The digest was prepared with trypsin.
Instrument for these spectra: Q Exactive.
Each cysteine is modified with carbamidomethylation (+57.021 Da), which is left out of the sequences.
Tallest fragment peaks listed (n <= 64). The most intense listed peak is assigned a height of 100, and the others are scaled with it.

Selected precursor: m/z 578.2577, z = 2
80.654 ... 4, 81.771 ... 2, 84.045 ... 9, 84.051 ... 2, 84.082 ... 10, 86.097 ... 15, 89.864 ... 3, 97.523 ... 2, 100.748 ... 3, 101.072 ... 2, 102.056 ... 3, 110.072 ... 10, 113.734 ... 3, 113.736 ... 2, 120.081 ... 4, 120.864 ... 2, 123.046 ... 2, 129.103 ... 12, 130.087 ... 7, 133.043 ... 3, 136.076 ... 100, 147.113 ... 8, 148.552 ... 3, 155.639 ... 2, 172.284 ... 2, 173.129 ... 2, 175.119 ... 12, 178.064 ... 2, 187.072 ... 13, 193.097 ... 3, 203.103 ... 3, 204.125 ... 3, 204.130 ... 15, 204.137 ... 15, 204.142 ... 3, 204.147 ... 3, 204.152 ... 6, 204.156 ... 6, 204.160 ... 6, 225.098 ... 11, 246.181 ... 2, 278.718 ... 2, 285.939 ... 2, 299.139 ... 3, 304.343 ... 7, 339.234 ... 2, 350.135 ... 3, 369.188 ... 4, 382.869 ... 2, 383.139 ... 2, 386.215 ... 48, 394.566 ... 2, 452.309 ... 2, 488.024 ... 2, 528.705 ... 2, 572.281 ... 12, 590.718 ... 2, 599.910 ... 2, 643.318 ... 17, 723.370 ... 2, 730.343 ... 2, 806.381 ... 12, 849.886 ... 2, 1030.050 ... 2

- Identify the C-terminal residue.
  Residue: arginine (R).

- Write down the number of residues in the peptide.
  10 residues long.

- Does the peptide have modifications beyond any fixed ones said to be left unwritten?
  Nope.

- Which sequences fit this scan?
  EGYYAADPNR (very strong, 99%)

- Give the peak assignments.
  136.08: imm Y | 386.22: y3 | 643.32: y6 | 187.07: b2 | 572.28: y5 | 175.12: y1 | 806.38: y7 | 84.05: imm E-H2O | 369.19: y3-NH3 | 102.06: a1 | 350.14: b3

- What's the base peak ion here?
  m/z 136.076 is due to imm Y, that is, the immonium ion of tyrosine.

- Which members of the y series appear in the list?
  y1, y3, y5, y6 and y7.

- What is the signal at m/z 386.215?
  The peak at m/z 386.215 is assigned to y3, which represents the last 3 residues (PNR), charge 1+.

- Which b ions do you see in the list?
  b2 and b3.